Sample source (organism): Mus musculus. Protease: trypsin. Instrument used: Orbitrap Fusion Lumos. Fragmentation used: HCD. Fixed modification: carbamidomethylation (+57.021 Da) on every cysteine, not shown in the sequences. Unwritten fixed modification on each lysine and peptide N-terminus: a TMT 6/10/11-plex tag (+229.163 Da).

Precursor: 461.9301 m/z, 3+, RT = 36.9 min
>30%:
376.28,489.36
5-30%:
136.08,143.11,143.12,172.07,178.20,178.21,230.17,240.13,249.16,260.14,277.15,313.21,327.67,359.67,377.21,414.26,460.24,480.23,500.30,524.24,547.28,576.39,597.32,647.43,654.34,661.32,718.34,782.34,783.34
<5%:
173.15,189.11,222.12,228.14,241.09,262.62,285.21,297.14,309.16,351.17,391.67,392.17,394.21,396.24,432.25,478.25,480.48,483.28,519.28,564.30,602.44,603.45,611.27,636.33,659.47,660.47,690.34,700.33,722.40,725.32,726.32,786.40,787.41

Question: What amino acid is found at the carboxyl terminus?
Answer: Lysine, symbol K.

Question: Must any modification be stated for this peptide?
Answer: Modified: yes (oxidation on M1 and oxidation on M2).

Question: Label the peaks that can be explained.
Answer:
230.17,whole tag
376.28,y1
377.21,b1
460.24,b2-CH4SO
489.36,y2
524.24,b2
547.28,b3-CH4SO
602.44,y3
611.27,b3
659.47,y4
661.32,b4-CH4SO
718.34,b5-CH4SO
725.32,b4
782.34,b5
783.34,b5+i

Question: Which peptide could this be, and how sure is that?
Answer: M(+15.99)M(+15.99)SNGILK (99%)